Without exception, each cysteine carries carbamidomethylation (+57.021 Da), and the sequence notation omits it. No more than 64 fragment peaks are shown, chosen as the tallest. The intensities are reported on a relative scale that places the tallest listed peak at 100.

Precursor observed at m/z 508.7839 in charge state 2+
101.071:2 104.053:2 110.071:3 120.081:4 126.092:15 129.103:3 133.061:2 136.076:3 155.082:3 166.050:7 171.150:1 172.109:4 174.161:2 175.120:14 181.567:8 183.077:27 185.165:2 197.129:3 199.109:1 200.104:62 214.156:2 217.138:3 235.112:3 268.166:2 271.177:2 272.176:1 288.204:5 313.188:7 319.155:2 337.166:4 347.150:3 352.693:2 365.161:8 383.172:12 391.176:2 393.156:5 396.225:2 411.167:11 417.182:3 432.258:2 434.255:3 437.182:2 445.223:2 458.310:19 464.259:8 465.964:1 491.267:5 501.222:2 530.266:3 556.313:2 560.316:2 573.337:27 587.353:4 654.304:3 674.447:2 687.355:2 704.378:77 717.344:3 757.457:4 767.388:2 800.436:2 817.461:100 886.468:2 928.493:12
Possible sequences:
  AQIMDK[Acetyl]LR	high
Theoretical neutral mass: 1015.5485 Da | Explained intensity: 74% | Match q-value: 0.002 | Observed mass: 1015.553 Da
Peak identities: imm Q at 101.071, imm M at 104.053, imm K(ac)-NH3 at 126.092, a2 at 172.109, y1 at 175.120, b2-NH3 at 183.077, b2 at 200.104, y2-NH3 at 271.177, y2 at 288.204, b3 at 313.188, y5²⁺ at 352.693, MDK[Acetyl] internal at 417.182, y3 at 458.310, y7-H2O²⁺ at 464.259, IMDK[Acetyl] internal at 530.266, y4-NH3 at 556.313, y4 at 573.337, y5-NH3 at 687.355, y5 at 704.378, y6-NH3 at 800.436, y6 at 817.461, y7-NH3 at 928.493

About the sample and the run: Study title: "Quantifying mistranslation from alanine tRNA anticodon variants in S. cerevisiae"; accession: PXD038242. The sample comes from Saccharomyces cerevisiae. enzyme=trypsin. Spectra from Orbitrap Eclipse, fragmentation method HCD.